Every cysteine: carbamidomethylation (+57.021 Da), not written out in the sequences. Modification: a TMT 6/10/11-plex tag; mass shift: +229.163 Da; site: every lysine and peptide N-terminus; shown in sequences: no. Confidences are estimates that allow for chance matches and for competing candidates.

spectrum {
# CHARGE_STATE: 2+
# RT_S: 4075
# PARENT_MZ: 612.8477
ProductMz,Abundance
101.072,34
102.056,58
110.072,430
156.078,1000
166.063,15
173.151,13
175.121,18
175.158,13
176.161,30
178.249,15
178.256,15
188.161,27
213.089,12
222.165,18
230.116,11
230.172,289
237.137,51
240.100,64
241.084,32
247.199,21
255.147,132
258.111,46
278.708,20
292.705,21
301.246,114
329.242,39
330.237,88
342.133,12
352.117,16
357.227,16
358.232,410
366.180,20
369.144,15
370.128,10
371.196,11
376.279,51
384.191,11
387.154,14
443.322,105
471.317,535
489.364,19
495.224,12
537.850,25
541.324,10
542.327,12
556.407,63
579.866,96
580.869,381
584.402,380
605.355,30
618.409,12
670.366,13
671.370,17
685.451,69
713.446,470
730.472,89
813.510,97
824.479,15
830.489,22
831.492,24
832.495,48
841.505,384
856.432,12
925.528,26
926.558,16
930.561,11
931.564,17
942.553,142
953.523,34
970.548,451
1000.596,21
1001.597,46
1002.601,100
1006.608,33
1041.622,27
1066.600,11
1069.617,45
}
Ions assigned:
y1+ 156.078
b2+ 471.317
b4+ 713.446
b6+ 970.548
immonium H 110.072
b1+ 358.232
b5+ 841.505
b3+ 584.402
intact tag 230.172
a6+ 942.553
y2+ 255.147
a2+ 443.322
a5+ 813.510
a1+ 330.237
a4+ 685.451
internal EQ-H2O 240.100
a3+ 556.407
immonium E 102.056
y2-H2O+ 237.137
internal EQ 258.111
b7+ 1069.617
immonium Q 101.072
b6-NH3+ 953.523
a7+ 1041.622
y3-H2O+ 366.180
b5-NH3+ 824.479
internal EQE-H2O 369.144
internal EQE 387.154
y4-NH3+ 495.224
y3+ 384.191
internal EQ-CO 230.116
internal IEQ 371.196
Best candidate: QIIEQEVH, probability 0.99
Modifications: only the fixed ones
Calculated monoisotopic mass: 1223.6713 Da
Error: +7.8 ppm
Bond coverage: 7 of 7
Neutral mass: 1223.681 Da
Specificity: one end was not made by the enzyme
Order not shown by the fragments: none

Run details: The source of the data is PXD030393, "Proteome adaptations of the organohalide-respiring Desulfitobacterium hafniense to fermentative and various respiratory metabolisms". Sample: Desulfitobacterium hafniense DCB-2. Proteins were cut into peptides with trypsin. Mass spectrometer: Orbitrap Fusion Lumos. Fragmentation method: HCD.